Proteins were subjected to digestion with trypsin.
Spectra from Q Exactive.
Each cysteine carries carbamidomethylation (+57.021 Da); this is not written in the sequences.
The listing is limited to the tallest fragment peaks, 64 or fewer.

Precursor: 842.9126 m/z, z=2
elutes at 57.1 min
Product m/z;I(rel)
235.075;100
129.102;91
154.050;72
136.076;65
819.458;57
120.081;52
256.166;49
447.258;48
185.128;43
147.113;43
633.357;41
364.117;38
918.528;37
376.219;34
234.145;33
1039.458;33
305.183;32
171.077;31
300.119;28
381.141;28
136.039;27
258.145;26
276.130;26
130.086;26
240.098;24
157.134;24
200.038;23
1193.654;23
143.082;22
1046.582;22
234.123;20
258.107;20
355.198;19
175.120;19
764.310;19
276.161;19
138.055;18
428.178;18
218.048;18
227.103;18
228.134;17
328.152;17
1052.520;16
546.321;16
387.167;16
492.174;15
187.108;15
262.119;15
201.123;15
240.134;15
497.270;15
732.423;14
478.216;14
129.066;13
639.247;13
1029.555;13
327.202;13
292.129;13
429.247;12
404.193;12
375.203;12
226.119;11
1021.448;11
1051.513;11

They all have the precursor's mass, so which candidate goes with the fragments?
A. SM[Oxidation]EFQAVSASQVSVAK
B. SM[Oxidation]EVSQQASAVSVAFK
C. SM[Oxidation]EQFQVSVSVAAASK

Option C. Looking at matched b and y ions, we get 5 for A, 3 for B and 16 for C.

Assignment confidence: high, 99%
Fragment matches: {"120.081": "F immonium", "129.102": "y1-H2O+", "130.086": "y1-NH3+", "147.113": "y1+", "171.077": "b2-CH4SO+", "234.145": "y2+", "235.075": "b2+", "240.134": "internal SVA-H2O", "258.145": "internal SVA", "300.119": "b3-CH4SO+", "305.183": "y3+", "364.117": "b3+", "375.203": "internal FQV", "376.219": "y4+", "404.193": "internal QFQ", "428.178": "b4-CH4SO+", "429.247": "y5-H2O+", "447.258": "y5+", "492.174": "b4+", "546.321": "y6+", "633.357": "y7+", "639.247": "b5+", "732.423": "y8+", "819.458": "y9+", "918.528": "y10+", "1029.555": "y11-NH3+", "1046.582": "y11+", "1193.654": "y12+"}